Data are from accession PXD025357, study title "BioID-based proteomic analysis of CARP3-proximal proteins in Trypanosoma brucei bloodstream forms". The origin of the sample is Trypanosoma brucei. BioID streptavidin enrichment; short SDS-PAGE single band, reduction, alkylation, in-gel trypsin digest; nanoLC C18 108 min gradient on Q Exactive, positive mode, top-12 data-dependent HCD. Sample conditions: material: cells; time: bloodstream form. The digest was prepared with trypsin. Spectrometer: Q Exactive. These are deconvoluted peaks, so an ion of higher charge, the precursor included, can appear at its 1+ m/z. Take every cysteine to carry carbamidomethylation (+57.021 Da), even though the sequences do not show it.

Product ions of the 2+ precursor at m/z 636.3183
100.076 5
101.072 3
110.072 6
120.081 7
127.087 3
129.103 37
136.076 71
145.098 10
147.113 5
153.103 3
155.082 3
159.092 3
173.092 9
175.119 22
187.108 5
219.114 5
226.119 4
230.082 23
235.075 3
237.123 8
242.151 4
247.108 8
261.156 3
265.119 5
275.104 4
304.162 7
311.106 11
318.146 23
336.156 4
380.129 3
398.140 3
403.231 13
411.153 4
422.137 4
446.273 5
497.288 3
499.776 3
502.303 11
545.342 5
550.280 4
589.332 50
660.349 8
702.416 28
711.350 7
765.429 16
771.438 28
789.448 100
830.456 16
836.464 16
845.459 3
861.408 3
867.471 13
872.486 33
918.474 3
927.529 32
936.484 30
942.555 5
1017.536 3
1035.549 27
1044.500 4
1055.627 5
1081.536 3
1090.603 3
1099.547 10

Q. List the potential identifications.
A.
1. ATYM[Oxidation]SLSVVER (confidence 99%)

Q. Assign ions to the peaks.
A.
* 136.076 = imm Y
* 145.098 = a2
* 155.082 = b2-H2O
* 173.092 = b2
* 175.119 = y1
* 187.108 = internal SV
* 235.075 = internal M[Oxidation]S
* 237.123 = internal TY-CO
* 247.108 = internal TY-H2O
* 265.119 = internal TY
* 304.162 = y2
* 311.106 = internal YM[Oxidation]
* 318.146 = b3-H2O
* 336.156 = b3
* 380.129 = internal YM[Oxidation]S-H2O
* 398.140 = internal YM[Oxidation]S
* 403.231 = y3
* 502.303 = y4
* 550.280 = y9²⁺
* 589.332 = y5
* 702.416 = y6
* 771.438 = y7-H2O
* 789.448 = y7
* 872.486 = y8-CH4SO
* 918.474 = y8-H2O
* 936.484 = y8
* 1035.549 = y9-CH4SO
* 1081.536 = y9-H2O
* 1099.547 = y9

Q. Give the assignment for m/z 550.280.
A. You are looking at y9²⁺ at m/z 550.280, which corresponds to the last 9 residues (YMSLSVVER), charge 2+.

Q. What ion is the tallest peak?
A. You are looking at y7 at m/z 789.448, which corresponds to the last 7 residues (SLSVVER), charge 1+.

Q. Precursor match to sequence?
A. Since the calculated m/z is 636.3186, the error works out to -0.5 ppm.